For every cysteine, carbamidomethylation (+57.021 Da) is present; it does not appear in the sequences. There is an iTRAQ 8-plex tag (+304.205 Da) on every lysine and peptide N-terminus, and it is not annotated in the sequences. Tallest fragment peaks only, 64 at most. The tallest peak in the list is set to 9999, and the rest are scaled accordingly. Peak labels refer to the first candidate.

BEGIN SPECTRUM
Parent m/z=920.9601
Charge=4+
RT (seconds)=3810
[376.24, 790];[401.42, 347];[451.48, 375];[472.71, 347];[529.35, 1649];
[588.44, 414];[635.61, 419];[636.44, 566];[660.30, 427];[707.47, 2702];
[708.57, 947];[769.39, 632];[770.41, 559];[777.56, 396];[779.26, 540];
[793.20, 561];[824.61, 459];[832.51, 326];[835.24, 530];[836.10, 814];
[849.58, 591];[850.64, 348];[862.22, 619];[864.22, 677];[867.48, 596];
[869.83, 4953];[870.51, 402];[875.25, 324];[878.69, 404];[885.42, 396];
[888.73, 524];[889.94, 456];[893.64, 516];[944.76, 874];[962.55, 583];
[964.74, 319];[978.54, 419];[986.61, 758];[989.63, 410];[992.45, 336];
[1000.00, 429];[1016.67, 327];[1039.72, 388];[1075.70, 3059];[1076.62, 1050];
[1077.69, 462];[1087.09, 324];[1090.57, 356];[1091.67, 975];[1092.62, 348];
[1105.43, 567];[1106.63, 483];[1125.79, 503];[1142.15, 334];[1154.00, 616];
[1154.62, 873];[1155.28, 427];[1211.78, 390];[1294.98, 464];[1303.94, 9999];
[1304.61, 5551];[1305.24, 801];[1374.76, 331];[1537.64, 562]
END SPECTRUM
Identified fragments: 401.42 -> y3 +LLR; 635.61 -> y5 +PH; 1091.67 -> y9; 1303.94 -> y24 2+; 869.83 -> y24 3+; 376.24 -> b1 +A; 636.44 -> b3 +PY; 707.47 -> b4 +A; 962.55 -> b7 +PGT; 1075.70 -> b8 +L; 1374.76 -> b11 +PDS; 529.35 -> b8-H2O 2+; 708.57 -> b4 13C; 1076.62 -> b8 13C; 1092.62 -> y9 13C
Sequence: APYAPGTLPDSPPDSGSEAYSPQQVNDPHLLR
How sure: fairly confident, 90%
Precursor error: +1.4 ppm | Bonds covered: 9 of 31 | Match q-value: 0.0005 | Stretches of unproven order: P2-Y3, P5-T7, P9-S11, P12-Q23, Q24-D27, P28-H29, L30-R32

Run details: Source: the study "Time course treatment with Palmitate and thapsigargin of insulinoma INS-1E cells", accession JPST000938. Taxonomy: Rattus rattus. Conditions of this sample: material: INS-1E insulinoma cells; strain: INS-1E. Peptides were generated by digestion with trypsin. Instrument: LTQ Orbitrap Velos; fragmentation: CID. Low-resolution MS/MS; allow 0.5 m/z on fragment masses.